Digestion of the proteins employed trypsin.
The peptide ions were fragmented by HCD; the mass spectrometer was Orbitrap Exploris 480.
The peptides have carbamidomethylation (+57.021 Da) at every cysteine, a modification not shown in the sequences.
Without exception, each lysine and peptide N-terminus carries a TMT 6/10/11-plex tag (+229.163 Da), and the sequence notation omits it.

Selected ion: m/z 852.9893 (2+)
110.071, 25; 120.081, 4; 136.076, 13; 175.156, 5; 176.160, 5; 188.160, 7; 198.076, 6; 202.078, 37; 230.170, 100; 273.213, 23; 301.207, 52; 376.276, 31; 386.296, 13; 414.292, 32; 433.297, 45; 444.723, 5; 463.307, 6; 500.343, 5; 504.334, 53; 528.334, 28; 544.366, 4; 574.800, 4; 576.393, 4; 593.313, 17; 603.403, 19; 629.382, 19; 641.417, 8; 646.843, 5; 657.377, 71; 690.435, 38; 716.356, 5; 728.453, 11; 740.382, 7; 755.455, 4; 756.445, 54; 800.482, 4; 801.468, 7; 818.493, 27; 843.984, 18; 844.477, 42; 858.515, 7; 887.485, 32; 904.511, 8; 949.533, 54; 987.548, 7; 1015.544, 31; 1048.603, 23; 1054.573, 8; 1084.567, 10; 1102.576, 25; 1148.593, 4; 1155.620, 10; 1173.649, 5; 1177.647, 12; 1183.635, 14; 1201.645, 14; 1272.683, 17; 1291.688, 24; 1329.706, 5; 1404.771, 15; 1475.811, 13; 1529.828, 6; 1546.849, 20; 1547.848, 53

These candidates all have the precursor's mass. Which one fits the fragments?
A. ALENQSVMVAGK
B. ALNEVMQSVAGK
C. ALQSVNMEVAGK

Pick B, ALNEVMQSVAGK.

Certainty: 99%
Peaks accounted for: 230.170: cleaved tag, 273.213: a1, 301.207: b1, 376.276: y1, 386.296: a2, 414.292: b2, 433.297: y2, 500.343: a3, 504.334: y3, 528.334: b3, 603.403: y4, 629.382: a4, 657.377: b4, 690.435: y5, 728.453: a5, 756.445: b5, 800.482: y6-H2O, 801.468: y6-NH3, 818.493: y6, 843.984: precursor-H2O++, 844.477: precursor-NH3++, 887.485: b6, 949.533: y7, 987.548: a7, 1015.544: b7, 1048.603: y8, 1084.567: b8-H2O, 1102.576: b8, 1173.649: a9, 1177.647: y9, 1183.635: b9-H2O, 1201.645: b9, 1272.683: b10, 1291.688: y10, 1329.706: b11, 1404.771: y11